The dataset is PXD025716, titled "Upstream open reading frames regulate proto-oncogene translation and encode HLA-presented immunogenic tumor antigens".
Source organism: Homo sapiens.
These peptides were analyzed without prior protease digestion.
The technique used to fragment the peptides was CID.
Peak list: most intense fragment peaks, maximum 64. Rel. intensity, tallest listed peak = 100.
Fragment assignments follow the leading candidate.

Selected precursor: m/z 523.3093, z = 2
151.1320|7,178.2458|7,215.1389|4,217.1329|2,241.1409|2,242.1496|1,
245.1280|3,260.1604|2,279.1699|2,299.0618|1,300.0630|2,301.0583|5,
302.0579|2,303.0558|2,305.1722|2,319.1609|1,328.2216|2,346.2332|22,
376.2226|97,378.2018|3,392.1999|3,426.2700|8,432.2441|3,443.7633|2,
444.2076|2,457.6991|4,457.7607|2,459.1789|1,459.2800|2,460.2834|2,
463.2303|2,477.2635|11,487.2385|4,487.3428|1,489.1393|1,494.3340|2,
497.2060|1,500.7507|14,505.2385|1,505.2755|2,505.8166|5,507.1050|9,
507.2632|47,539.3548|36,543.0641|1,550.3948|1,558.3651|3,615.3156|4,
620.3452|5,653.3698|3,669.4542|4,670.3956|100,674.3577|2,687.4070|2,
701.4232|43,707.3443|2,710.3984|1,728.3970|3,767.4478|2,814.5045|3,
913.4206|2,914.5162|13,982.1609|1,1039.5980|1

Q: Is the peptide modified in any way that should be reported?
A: Modifications to report: none.

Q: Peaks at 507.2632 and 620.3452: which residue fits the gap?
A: Between the peaks lies a gap of 113.0820, matching leucine or isoleucine (L/I), for which the residue mass is 113.0841.

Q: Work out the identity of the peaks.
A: 670.40 b6, 376.22 y3, 507.26 y4, 539.35 b5, 914.52 b8, 426.27 b4, 620.35 y5, 653.37 b6-NH3, 245.13 internal-PF, 279.17 y2, 767.45 b7, 217.13 internal-PF-CO, 242.15 internal-QI

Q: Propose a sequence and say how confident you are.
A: ILAQIMPFL (0.99)
Probable co-eluting peptide: YLTPLILTL/2 at m/z 523.83, with 346.23 y3, 378.20 b3, 669.45 y6, 701.42 b6, 814.50 b7